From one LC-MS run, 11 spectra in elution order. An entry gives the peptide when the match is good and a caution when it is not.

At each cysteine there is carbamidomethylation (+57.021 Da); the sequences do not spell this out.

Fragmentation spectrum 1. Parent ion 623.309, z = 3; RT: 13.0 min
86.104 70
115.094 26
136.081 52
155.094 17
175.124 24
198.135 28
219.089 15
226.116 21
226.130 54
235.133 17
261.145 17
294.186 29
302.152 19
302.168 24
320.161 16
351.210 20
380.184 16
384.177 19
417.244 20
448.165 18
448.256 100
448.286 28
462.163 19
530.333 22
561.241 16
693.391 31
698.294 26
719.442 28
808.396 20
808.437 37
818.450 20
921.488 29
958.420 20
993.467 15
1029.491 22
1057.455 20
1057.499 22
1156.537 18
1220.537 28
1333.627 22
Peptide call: M(ox)ADQISDAVLDYIIER (confidence 0.90)
PTMs: oxidation on M1; Calculated mass: 1866.9033 Da; Measured neutral mass: 1866.905 Da
Assignments:
86.104 70 unknown
115.094 26 unknown
136.081 52 unknown
155.094 17 unknown
175.124 24 unknown
198.135 28 unknown
219.089 15 unknown
226.116 21 unknown
226.130 54 unknown
235.133 17 unknown
261.145 17 unknown
294.186 29 unknown
302.152 19 unknown
302.168 24 unknown
320.161 16 unknown
351.210 20 unknown
380.184 16 unknown
384.177 19 unknown
417.244 20 y3
448.165 18 unknown
448.256 100 unknown
448.286 28 unknown
462.163 19 b4
530.333 22 y4
561.241 16 unknown
693.391 31 y5
698.294 26 unknown
719.442 28 unknown
808.396 20 unknown
808.437 37 unknown
818.450 20 unknown
921.488 29 unknown
958.420 20 unknown
993.467 15 unknown
1029.491 22 unknown
1057.455 20 unknown
1057.499 22 unknown
1156.537 18 unknown
1220.537 28 unknown
1333.627 22 unknown
Probably co-isolated: NWM(ox)IHPYVYLIPQVGTLPGFK/4 at m/z 623.08, with b3 448.165, y4 448.256, b7 958.420, b10 1333.627

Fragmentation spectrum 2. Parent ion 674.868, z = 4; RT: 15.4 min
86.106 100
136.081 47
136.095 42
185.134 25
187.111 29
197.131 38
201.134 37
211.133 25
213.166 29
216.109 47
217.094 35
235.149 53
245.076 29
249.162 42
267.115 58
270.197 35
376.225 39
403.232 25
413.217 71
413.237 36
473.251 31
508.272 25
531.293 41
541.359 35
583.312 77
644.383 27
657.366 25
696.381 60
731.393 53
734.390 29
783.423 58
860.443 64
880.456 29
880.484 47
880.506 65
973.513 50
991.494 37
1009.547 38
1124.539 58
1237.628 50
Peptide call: IASQIGSGLTGVLYVLDEPSIGLHEK (confidence 0.90)
PTMs: none; Calculated mass: 2695.4432 Da; Measured neutral mass: 2695.443 Da
Assignments:
86.106 100 unknown
136.081 47 unknown
136.095 42 unknown
185.134 25 unknown
187.111 29 unknown
197.131 38 unknown
201.134 37 unknown
211.133 25 unknown
213.166 29 unknown
216.109 47 unknown
217.094 35 unknown
235.149 53 unknown
245.076 29 unknown
249.162 42 unknown
267.115 58 unknown
270.197 35 unknown
376.225 39 unknown
403.232 25 unknown
413.217 71 y3
413.237 36 unknown
473.251 31 unknown
508.272 25 unknown
531.293 41 unknown
541.359 35 unknown
583.312 77 y5
644.383 27 unknown
657.366 25 b7
696.381 60 b8-18
731.393 53 unknown
734.390 29 unknown
783.423 58 y7
860.443 64 unknown
880.456 29 unknown
880.484 47 y8
880.506 65 unknown
973.513 50 unknown
991.494 37 y9-18
1009.547 38 y9
1124.539 58 y10
1237.628 50 y11

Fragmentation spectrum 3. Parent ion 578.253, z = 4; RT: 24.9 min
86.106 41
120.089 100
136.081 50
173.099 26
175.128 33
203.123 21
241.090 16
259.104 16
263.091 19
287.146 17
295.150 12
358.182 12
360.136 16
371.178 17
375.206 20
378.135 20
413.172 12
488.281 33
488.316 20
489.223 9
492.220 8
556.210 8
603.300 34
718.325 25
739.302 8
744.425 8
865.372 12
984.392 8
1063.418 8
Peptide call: ATEEIYEEFADM(ox)FDDLAER (confidence 0.60)
Measured neutral mass: 2308.983 Da
Assignments:
86.106 41 unknown
120.089 100 unknown
136.081 50 unknown
173.099 26 unknown
175.128 33 unknown
203.123 21 unknown
241.090 16 unknown
259.104 16 unknown
263.091 19 unknown
287.146 17 unknown
295.150 12 unknown
358.182 12 unknown
360.136 16 unknown
371.178 17 unknown
375.206 20 y3
378.135 20 unknown
413.172 12 b4-18
488.281 33 y4
488.316 20 unknown
489.223 9 unknown
492.220 8 unknown
556.210 8 unknown
603.300 34 y5
718.325 25 y6
739.302 8 unknown
744.425 8 unknown
865.372 12 unknown
984.392 8 unknown
1063.418 8 unknown

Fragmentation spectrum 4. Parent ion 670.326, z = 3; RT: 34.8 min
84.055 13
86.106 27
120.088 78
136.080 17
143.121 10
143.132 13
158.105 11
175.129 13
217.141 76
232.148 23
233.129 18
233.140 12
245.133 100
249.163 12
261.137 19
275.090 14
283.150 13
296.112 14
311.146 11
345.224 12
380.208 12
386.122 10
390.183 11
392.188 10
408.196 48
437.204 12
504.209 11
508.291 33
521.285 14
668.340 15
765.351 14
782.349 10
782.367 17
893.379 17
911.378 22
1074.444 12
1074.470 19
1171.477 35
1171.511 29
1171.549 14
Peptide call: GLFPFYIPYENCYLGR (confidence 0.90)
PTMs: only the fixed ones; Calculated mass: 2007.9553 Da; Measured neutral mass: 2007.956 Da
Assignments:
84.055 13 unknown
86.106 27 unknown
120.088 78 unknown
136.080 17 unknown
143.121 10 a2
143.132 13 unknown
158.105 11 unknown
175.129 13 unknown
217.141 76 unknown
232.148 23 unknown
233.129 18 unknown
233.140 12 unknown
245.133 100 unknown
249.163 12 unknown
261.137 19 unknown
275.090 14 unknown
283.150 13 unknown
296.112 14 unknown
311.146 11 unknown
345.224 12 y3
380.208 12 unknown
386.122 10 unknown
390.183 11 unknown
392.188 10 unknown
408.196 48 unknown
437.204 12 unknown
504.209 11 unknown
508.291 33 y4
521.285 14 unknown
668.340 15 unknown
765.351 14 unknown
782.349 10 unknown
782.367 17 y6
893.379 17 y7-18
911.378 22 unknown
1074.444 12 unknown
1074.470 19 y8
1171.477 35 unknown
1171.511 29 y9
1171.549 14 unknown

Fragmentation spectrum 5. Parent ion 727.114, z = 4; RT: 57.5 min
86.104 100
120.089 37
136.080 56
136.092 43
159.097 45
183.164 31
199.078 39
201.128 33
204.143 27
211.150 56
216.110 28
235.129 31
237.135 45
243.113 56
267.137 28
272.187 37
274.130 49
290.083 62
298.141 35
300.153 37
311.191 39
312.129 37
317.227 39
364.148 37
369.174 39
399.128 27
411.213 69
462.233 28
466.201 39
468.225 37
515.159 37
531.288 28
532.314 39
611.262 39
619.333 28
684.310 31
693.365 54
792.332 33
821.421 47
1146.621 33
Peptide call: NQSVAYEILCENQPLWIEVSTNLGK (confidence 0.60)
Measured neutral mass: 2904.427 Da
Assignments:
86.104 100 unknown
120.089 37 unknown
136.080 56 unknown
136.092 43 unknown
159.097 45 unknown
183.164 31 unknown
199.078 39 unknown
201.128 33 unknown
204.143 27 unknown
211.150 56 unknown
216.110 28 unknown
235.129 31 unknown
237.135 45 unknown
243.113 56 b2
267.137 28 unknown
272.187 37 unknown
274.130 49 unknown
290.083 62 unknown
298.141 35 unknown
300.153 37 unknown
311.191 39 unknown
312.129 37 b3-18
317.227 39 unknown
364.148 37 unknown
369.174 39 unknown
399.128 27 unknown
411.213 69 unknown
462.233 28 unknown
466.201 39 unknown
468.225 37 unknown
515.159 37 unknown
531.288 28 unknown
532.314 39 y5
611.262 39 unknown
619.333 28 y6
684.310 31 unknown
693.365 54 unknown
792.332 33 unknown
821.421 47 unknown
1146.621 33 y10

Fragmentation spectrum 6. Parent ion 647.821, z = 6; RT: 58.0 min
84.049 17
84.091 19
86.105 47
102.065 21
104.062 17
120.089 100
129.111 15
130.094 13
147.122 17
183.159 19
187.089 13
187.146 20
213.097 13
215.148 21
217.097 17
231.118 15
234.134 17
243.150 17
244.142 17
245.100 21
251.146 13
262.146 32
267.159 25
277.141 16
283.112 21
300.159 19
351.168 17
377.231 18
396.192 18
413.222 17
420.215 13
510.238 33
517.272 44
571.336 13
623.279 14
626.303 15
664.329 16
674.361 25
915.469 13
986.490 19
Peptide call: LHPIYGSFAVATPIMGDFVQMTNNHWTFSIETTR (confidence 0.60)
Measured neutral mass: 3880.882 Da
Assignments:
84.049 17 unknown
84.091 19 unknown
86.105 47 unknown
102.065 21 unknown
104.062 17 unknown
120.089 100 unknown
129.111 15 unknown
130.094 13 unknown
147.122 17 unknown
183.159 19 unknown
187.089 13 unknown
187.146 20 unknown
213.097 13 unknown
215.148 21 unknown
217.097 17 unknown
231.118 15 unknown
234.134 17 unknown
243.150 17 unknown
244.142 17 unknown
245.100 21 unknown
251.146 13 b2
262.146 32 unknown
267.159 25 unknown
277.141 16 unknown
283.112 21 unknown
300.159 19 unknown
351.168 17 unknown
377.231 18 unknown
396.192 18 unknown
413.222 17 unknown
420.215 13 unknown
510.238 33 unknown
517.272 44 unknown
571.336 13 unknown
623.279 14 unknown
626.303 15 unknown
664.329 16 unknown
674.361 25 unknown
915.469 13 b8
986.490 19 b9

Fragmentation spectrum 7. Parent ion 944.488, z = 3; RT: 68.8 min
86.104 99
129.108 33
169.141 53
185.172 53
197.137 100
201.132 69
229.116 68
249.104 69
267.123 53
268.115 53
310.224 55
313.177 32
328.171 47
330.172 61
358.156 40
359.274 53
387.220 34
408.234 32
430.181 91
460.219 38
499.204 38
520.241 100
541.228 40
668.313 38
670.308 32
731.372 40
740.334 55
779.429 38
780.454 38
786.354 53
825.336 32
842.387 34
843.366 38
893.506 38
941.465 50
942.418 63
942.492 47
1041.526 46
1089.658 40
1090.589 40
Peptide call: EHYQQVGVVITDLEMPNVSGFEVLK (confidence 0.60)
Measured neutral mass: 2830.442 Da
Assignments:
86.104 99 unknown
129.108 33 unknown
169.141 53 unknown
185.172 53 unknown
197.137 100 unknown
201.132 69 unknown
229.116 68 unknown
249.104 69 unknown
267.123 53 unknown
268.115 53 unknown
310.224 55 unknown
313.177 32 unknown
328.171 47 unknown
330.172 61 unknown
358.156 40 unknown
359.274 53 unknown
387.220 34 unknown
408.234 32 unknown
430.181 91 unknown
460.219 38 unknown
499.204 38 unknown
520.241 100 unknown
541.228 40 unknown
668.313 38 unknown
670.308 32 unknown
731.372 40 unknown
740.334 55 unknown
779.429 38 y7
780.454 38 unknown
786.354 53 unknown
825.336 32 unknown
842.387 34 b7
843.366 38 unknown
893.506 38 unknown
941.465 50 b8
942.418 63 unknown
942.492 47 unknown
1041.526 46 unknown
1089.658 40 unknown
1090.589 40 unknown

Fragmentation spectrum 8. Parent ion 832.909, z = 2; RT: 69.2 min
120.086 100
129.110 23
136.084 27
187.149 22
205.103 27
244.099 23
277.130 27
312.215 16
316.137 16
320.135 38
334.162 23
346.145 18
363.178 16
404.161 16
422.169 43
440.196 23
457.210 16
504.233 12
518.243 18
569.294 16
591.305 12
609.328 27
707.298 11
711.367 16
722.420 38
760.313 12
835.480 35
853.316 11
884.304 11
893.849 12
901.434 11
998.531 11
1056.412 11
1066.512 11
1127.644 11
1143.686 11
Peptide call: FGDAFEYLIGEYLK (confidence 0.60)
Measured neutral mass: 1663.803 Da
Assignments:
120.086 100 unknown
129.110 23 unknown
136.084 27 unknown
187.149 22 unknown
205.103 27 unknown
244.099 23 unknown
277.130 27 unknown
312.215 16 unknown
316.137 16 unknown
320.135 38 unknown
334.162 23 unknown
346.145 18 unknown
363.178 16 unknown
404.161 16 unknown
422.169 43 unknown
440.196 23 unknown
457.210 16 unknown
504.233 12 unknown
518.243 18 unknown
569.294 16 unknown
591.305 12 y5-18
609.328 27 y5
707.298 11 unknown
711.367 16 unknown
722.420 38 y6
760.313 12 unknown
835.480 35 y7
853.316 11 unknown
884.304 11 unknown
893.849 12 unknown
901.434 11 unknown
998.531 11 unknown
1056.412 11 unknown
1066.512 11 unknown
1127.644 11 unknown
1143.686 11 unknown

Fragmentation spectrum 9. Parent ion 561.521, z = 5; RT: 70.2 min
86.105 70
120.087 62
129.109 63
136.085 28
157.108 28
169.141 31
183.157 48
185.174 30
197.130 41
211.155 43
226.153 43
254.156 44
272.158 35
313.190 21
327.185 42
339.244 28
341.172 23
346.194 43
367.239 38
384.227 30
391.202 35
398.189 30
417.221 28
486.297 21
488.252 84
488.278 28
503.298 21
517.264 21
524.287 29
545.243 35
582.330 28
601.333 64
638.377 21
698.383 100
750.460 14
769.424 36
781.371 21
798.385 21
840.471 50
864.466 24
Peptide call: GVGVVIAPWNFPVGISVGTIAAPLAAGNR (confidence 0.90)
PTMs: none; Calculated mass: 2802.5545 Da; Measured neutral mass: 2802.569 Da
Assignments:
86.105 70 unknown
120.087 62 unknown
129.109 63 unknown
136.085 28 unknown
157.108 28 y1-18
169.141 31 unknown
183.157 48 unknown
185.174 30 unknown
197.130 41 unknown
211.155 43 unknown
226.153 43 unknown
254.156 44 unknown
272.158 35 internal-GTI
313.190 21 b4
327.185 42 unknown
339.244 28 unknown
341.172 23 unknown
346.194 43 unknown
367.239 38 unknown
384.227 30 unknown
391.202 35 unknown
398.189 30 unknown
417.221 28 y4
486.297 21 unknown
488.252 84 y5
488.278 28 unknown
503.298 21 unknown
517.264 21 unknown
524.287 29 unknown
545.243 35 internal-PWNF
582.330 28 unknown
601.333 64 y6
638.377 21 unknown
698.383 100 y7
750.460 14 unknown
769.424 36 y8
781.371 21 unknown
798.385 21 unknown
840.471 50 y9
864.466 24 unknown

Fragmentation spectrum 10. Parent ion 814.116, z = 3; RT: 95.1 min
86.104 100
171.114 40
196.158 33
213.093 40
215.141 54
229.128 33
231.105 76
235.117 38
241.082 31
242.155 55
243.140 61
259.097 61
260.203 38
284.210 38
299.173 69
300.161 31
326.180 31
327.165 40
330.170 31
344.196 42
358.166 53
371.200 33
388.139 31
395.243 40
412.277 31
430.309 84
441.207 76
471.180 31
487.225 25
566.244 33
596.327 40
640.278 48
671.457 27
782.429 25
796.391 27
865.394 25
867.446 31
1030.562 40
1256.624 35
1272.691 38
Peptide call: LEDITEILGLAIEEETIQGILK (confidence 0.60)
Measured neutral mass: 2439.326 Da
Assignments:
86.104 100 unknown
171.114 40 unknown
196.158 33 unknown
213.093 40 unknown
215.141 54 a2
229.128 33 unknown
231.105 76 unknown
235.117 38 unknown
241.082 31 unknown
242.155 55 unknown
243.140 61 b2
259.097 61 unknown
260.203 38 y2
284.210 38 unknown
299.173 69 unknown
300.161 31 unknown
326.180 31 unknown
327.165 40 unknown
330.170 31 a3
344.196 42 unknown
358.166 53 b3
371.200 33 unknown
388.139 31 unknown
395.243 40 unknown
412.277 31 unknown
430.309 84 y4
441.207 76 unknown
471.180 31 unknown
487.225 25 unknown
566.244 33 unknown
596.327 40 unknown
640.278 48 unknown
671.457 27 y6
782.429 25 unknown
796.391 27 unknown
865.394 25 unknown
867.446 31 unknown
1030.562 40 unknown
1256.624 35 unknown
1272.691 38 unknown

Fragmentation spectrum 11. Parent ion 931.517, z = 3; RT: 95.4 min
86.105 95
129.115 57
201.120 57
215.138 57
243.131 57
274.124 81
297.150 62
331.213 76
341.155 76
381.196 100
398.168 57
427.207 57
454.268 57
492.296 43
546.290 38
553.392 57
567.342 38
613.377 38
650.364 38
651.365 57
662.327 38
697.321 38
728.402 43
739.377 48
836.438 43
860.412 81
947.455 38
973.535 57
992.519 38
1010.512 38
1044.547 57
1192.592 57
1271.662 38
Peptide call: LISWLGPQDLSVLVNIALNSITNPSK (confidence 0.60)
Measured neutral mass: 2791.529 Da
Assignments:
86.105 95 unknown
129.115 57 unknown
201.120 57 unknown
215.138 57 unknown
243.131 57 unknown
274.124 81 unknown
297.150 62 unknown
331.213 76 unknown
341.155 76 unknown
381.196 100 unknown
398.168 57 unknown
427.207 57 unknown
454.268 57 unknown
492.296 43 unknown
546.290 38 y5
553.392 57 unknown
567.342 38 unknown
613.377 38 b5
650.364 38 unknown
651.365 57 unknown
662.327 38 unknown
697.321 38 unknown
728.402 43 y7-18
739.377 48 unknown
836.438 43 unknown
860.412 81 unknown
947.455 38 unknown
973.535 57 y9
992.519 38 b9-18
1010.512 38 b9
1044.547 57 unknown
1192.592 57 unknown
1271.662 38 unknown

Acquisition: The sample: organism: Helicobacter pylori. Digestion protease: trypsin.